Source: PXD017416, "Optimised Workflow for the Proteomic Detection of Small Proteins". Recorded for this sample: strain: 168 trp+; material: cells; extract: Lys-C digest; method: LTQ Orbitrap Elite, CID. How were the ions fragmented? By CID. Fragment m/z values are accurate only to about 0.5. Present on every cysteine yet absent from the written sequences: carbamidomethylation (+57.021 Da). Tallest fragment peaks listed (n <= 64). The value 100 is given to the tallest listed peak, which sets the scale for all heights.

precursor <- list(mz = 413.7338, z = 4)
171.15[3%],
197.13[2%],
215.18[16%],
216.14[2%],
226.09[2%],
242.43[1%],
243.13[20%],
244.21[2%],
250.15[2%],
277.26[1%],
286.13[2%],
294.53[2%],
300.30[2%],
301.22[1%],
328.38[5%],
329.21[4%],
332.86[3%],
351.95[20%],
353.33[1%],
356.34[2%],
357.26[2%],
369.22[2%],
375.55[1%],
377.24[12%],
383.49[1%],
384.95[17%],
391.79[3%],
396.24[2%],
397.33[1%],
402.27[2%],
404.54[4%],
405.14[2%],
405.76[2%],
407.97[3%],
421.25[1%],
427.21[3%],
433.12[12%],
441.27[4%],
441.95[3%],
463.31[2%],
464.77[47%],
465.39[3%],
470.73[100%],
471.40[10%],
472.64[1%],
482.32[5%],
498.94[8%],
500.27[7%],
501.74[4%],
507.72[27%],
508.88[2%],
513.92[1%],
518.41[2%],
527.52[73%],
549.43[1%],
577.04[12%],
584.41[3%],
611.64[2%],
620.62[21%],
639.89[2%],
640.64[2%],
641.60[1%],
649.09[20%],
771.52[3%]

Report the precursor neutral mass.
The expression (m/z − 1.00728) × 4 evaluates to 1650.906 Da.

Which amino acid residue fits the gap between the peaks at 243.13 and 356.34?
Gap: 113.21 | Match: leucine or isoleucine (L/I) | Residue mass: 113.08

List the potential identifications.
LELGSVGDIIHRGGTK, very strong

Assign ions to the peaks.
  215.18 a2+
  243.13 b2+
  351.95 y10+++
  356.34 b3+
  377.24 b8-H2O++
  384.95 y7++ or y11+++
  441.27 y8++
  464.77 y14-H2O+++
  470.73 y14+++
  482.32 b5-H2O+
  498.94 y9++
  527.52 y10++
  577.04 y11++
  620.62 y12++
  649.09 y13++
  771.52 b8+

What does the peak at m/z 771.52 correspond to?
m/z 771.52 is assigned as b8+, that is, the first 8 residues (LELGSVGD), charge 1+.

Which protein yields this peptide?
ATP-dependent 6-phosphofructokinase (pfkA, O34529), residues 52 to 67.

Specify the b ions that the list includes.
b2, b3 and b8.